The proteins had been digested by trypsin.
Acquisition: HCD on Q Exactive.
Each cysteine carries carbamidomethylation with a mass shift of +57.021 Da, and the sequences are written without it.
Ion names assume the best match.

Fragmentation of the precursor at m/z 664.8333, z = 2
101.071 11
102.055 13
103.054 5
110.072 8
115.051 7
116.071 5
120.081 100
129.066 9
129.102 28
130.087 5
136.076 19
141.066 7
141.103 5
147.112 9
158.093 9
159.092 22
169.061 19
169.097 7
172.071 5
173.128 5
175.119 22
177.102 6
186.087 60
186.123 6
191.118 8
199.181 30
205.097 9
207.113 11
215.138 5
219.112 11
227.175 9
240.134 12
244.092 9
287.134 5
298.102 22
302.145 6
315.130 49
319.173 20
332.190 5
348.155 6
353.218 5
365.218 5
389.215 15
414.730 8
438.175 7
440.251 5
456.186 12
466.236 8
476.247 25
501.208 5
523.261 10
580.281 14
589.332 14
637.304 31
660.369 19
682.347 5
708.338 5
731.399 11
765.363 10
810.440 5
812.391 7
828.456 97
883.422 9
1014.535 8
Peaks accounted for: 147.112 y1 +K | 332.190 y3 +GQ | 389.215 y4 +G | 476.247 y5 +S | 589.332 y6 +L | 660.369 y7 +A | 731.399 y8 +A | 828.456 y9 +P | 414.730 y9 2+ | 1014.535 y10 +W | 186.087 b2 +AN | 315.130 b3 +E | 501.208 b4 +W | 129.102 y1-H2O | 130.087 y1-NH3 | 810.440 y9-H2O | 169.061 b2-NH3 | 298.102 b3-NH3 | 158.093 a2 | 287.134 a3 | 115.051 internal GG | 141.103 internal PA-CO | 169.097 internal PA | 240.134 internal PAA | 244.092 internal NE | 353.218 internal PAAL | 440.251 internal PAALS | 101.071 imm Q | 102.055 imm E | 159.092 imm W
First choice: ANEWPAALSGGQK
Probability: 99%
Chemical formula: C58H89N17O19 | Calculated mass: 1327.6521 Da | Precursor error: -0.0 ppm | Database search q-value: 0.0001 | Measured neutral mass: 1327.652 Da